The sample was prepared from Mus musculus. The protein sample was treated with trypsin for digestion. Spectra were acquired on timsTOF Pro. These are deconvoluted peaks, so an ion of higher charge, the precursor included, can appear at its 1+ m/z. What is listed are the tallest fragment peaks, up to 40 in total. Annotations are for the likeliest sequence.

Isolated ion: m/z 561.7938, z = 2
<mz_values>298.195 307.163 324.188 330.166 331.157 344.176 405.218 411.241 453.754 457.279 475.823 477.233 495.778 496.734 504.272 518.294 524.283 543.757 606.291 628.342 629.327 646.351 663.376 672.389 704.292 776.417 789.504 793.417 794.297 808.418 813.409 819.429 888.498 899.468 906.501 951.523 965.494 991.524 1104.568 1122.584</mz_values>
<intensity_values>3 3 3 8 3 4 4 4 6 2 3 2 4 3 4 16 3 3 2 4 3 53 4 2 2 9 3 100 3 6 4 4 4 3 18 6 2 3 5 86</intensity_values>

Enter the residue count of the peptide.
A total of 8 residues.

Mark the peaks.
330.166 = b_3 | 453.754 = y_6^2+ | 477.233 = b_4 | 504.272 = y_7^2+ | 518.294 = y_3 | 628.342 = y_4-18 | 629.327 = y_4-17 | 646.351 = y_4 | 793.417 = y_5 | 819.429 = b_6 | 888.498 = y_6-18 | 906.501 = y_6

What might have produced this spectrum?
DTIFQK[+86.0368]ER, very likely, 90%

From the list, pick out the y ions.
y3, y4, y5, y6 and y7.